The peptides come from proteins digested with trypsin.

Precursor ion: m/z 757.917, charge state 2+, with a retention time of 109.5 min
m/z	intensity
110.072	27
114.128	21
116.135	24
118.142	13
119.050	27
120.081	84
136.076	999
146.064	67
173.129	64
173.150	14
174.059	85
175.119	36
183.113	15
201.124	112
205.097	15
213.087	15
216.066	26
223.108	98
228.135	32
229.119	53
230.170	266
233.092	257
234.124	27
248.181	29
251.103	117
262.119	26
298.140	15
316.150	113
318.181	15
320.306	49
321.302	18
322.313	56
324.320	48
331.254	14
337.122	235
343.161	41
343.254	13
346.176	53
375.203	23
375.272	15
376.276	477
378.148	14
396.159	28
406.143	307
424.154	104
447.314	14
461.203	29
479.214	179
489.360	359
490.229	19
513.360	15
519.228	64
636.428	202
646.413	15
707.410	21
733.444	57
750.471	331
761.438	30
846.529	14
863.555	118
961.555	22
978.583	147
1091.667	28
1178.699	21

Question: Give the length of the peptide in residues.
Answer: It has 10 residues.

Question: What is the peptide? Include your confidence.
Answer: [+42.0106]-MYSLDINFLK[+229.1629], strong

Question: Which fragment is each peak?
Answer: {"y1 +K[+229.1629]": 376.276, "y2 +L": 489.360, "y3 +F": 636.428, "y4 +N": 750.471, "y5 +I": 863.555, "y6 +D": 978.583, "y7 +L": 1091.667, "y8 +S": 1178.699, "b1 +[+42.0106]-M": 174.059, "b2 +Y": 337.122, "b3 +S": 424.154, "y4-NH3": 733.444, "y5-NH3": 846.529, "y6-NH3": 961.555, "b3-H2O": 406.143, "b4-H2O": 519.228, "a1": 146.064, "a3": 396.159, "int SL-CO": 173.129, "int SL-H2O": 183.113, "int SL": 201.124, "int YS-CO": 223.108, "int IN": 228.135, "int LD": 229.119, "int YS-H2O": 233.092, "int NF-CO": 234.124, "int YS": 251.103, "int NF": 262.119, "int SLD-H2O": 298.140, "int SLD": 316.150, "int DIN": 343.161, "int INF": 375.203, "int YSLD": 479.214, "int DINF": 490.229, "Imm-F": 120.081, "Imm-Y": 136.076, "whole tag": 230.170}

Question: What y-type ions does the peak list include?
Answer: y1, y2, y3, y4, y5, y6, y7 and y8.